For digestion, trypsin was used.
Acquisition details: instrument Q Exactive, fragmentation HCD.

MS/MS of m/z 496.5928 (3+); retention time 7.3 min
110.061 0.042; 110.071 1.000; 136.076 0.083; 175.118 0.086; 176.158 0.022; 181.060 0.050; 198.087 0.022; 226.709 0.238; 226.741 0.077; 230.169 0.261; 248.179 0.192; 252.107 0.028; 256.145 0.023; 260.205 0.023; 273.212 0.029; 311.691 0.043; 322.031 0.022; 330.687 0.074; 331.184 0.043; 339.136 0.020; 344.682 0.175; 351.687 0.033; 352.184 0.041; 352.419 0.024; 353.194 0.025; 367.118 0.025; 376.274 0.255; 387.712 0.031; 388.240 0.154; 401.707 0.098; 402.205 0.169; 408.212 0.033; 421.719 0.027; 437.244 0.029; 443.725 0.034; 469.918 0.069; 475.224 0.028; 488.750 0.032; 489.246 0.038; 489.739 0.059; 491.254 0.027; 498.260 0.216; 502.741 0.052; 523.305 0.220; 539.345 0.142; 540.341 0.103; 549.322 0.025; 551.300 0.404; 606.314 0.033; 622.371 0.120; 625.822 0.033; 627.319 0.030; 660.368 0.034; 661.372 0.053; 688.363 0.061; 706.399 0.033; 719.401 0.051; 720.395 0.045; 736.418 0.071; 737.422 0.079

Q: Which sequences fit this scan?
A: {"[TMT6plex]-TGYHNM[Oxidation]YK[TMT6plex]": "99%"}

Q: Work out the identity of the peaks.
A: 110.07 (H immonium) | 136.08 (Y immonium) | 230.17 (tag ion) | 252.11 (HN internal) | 344.68 (b4 2+) | 376.27 (y1) | 388.24 (b2) | 401.71 (b5 2+) | 475.22 (b6 2+) | 523.31 (a3) | 539.35 (y2) | 540.34 (y2 isotope) | 551.30 (b3) | 622.37 (y3-CH4SO) | 660.37 (a4) | 688.36 (b4) | 736.42 (y4-CH4SO)

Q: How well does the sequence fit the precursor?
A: Theoretical m/z 496.5954; mass error -5.3 ppm.

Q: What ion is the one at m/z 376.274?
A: You are looking at y1 at m/z 376.274, which corresponds to the last residue (K), charge 1+.

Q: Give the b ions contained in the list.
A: b2, b3, b4, b5 and b6.